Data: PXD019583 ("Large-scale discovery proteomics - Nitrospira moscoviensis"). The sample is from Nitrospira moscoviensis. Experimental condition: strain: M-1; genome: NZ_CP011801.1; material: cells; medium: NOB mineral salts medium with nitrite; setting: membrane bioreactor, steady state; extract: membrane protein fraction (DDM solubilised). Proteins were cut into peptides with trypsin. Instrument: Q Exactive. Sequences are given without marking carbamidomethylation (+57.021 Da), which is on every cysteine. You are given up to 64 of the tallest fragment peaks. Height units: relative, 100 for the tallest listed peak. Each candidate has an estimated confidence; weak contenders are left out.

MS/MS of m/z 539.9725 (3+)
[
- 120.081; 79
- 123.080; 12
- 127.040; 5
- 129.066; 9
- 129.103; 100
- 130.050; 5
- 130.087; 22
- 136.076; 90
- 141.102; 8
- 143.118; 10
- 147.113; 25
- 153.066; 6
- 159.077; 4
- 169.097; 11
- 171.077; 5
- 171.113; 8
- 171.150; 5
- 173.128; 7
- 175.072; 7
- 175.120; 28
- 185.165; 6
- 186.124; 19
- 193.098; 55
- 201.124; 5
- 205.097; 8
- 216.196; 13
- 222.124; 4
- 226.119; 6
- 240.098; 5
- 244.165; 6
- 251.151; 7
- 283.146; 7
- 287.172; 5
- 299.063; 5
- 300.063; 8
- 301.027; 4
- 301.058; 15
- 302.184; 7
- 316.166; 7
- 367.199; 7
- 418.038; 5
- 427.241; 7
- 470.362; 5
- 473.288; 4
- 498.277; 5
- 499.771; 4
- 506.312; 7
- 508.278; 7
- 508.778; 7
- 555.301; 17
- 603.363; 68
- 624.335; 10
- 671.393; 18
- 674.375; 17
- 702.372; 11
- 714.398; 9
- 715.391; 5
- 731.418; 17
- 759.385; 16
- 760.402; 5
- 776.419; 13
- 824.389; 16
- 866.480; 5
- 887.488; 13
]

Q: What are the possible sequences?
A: RAAQAGFGKQPAFIR
ID confidence: 0.99

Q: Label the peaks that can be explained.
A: 175.120: y1 | 506.312: y4 | 603.363: y5 | 302.184: y5²⁺ | 731.418: y6 | 427.241: b4 | 498.277: b5 | 555.301: b6 | 702.372: b7 | 759.385: b8 | 887.488: b9 | 508.278: b10²⁺ | 714.398: y6-NH3 | 499.771: b10-NH3²⁺ | 674.375: a7 | 316.166: int. PAF | 120.081: immonium F | 508.778: b10²⁺ isotope

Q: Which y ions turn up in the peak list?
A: y1, y4, y5 and y6.

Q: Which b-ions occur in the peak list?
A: b4, b5, b6, b7, b8, b9 and b10.

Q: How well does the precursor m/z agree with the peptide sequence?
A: The mass error is +3.5 ppm, as the calculated m/z is 539.9706.